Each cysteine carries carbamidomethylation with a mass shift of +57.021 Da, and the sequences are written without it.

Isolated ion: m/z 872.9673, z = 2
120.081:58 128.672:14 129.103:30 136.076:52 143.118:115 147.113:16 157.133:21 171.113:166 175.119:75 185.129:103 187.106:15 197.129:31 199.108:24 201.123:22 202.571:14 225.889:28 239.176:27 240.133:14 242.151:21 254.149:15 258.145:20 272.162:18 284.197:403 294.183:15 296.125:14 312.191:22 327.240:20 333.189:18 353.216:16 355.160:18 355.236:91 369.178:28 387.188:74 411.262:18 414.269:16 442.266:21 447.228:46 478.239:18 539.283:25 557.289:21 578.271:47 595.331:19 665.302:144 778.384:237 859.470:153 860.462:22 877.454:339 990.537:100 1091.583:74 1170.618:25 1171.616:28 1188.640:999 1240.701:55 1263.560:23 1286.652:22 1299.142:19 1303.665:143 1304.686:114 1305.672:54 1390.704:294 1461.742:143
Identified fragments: 175.119 y1 +R, 333.189 y3 +SA, 447.228 y4 +N, 578.271 y5 +M, 665.302 y6 +S, 778.384 y7 +L, 877.454 y8 +V, 990.537 y9 +I, 1091.583 y10 +T, 1188.640 y11 +P, 1303.665 y12 +D, 1390.704 y13 +S, 1461.742 y14 +A, 171.113 b2 +GL, 284.197 b3 +L, 355.236 b4 +A, 442.266 b5 +S, 557.289 b6 +D, 1170.618 y11-H2O, 1171.616 y11-NH3, 1286.652 y12-NH3, 539.283 b6-H2O, 143.118 a2, 327.240 a4, 414.269 a5, 157.133 int LA-CO, 185.129 int LA, 199.108 int PT, 201.123 int LS, 254.149 int LAS-H2O, 272.162 int LAS, 294.183 int PTI-H2O, 312.191 int PTI, 387.188 int LASD, 411.262 int PTIV
Rank 1: GLLASDPTIVLSMNSAR
Probability correct: 99%
Lower-ranked matches: n/a
Molecular formula: C74H129N21O25S
Error: +0.6 ppm
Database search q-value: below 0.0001
Residues the ladder does not order: G1-L2, S15-A16

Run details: Material from Solanum lycopersicum was analysed. The sample: strain: Micro-Tom; material: stamens from 10 mm floral buds. Digestion was done with trypsin. Measurements were performed with Q Exactive as the instrument.